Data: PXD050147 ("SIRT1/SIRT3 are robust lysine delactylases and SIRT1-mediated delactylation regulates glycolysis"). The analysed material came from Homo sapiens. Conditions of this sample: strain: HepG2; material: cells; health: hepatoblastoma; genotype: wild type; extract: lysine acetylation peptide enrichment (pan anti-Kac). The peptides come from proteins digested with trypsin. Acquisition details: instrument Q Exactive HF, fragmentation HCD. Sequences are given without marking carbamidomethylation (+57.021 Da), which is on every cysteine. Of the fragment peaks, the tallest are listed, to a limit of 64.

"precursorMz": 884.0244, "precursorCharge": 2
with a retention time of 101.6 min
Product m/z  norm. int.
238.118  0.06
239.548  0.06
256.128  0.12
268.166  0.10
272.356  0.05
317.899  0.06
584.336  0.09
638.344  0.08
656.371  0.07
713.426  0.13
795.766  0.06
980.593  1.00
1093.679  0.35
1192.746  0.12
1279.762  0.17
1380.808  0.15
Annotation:
| m/z | ion |
|---|---|
| 713.426 | y7 |
| 980.593 | y9 |
| 1093.679 | y10 |
| 1192.746 | y11 |
| 1279.762 | y12 |
| 1380.808 | y13 |
| 256.128 | b3-H2O |
| 656.371 | b7-H2O |
| 268.166 | PK(ac) internal |
Rank 1: ATTITSVLPK(ac)PALVASR - 0.90
Mods: acetylation on K10
Explained intensity: 83%
Bond coverage: 6 of 16
Protein: Carbamoyl-phosphate synthase [ammonia], mitochondrial (CPS1, P31327)
Protein positions: 403-419
Observed mass: 1766.034 Da
Residues whose order the peaks leave open: A1-I4, P9-K10, P11-R17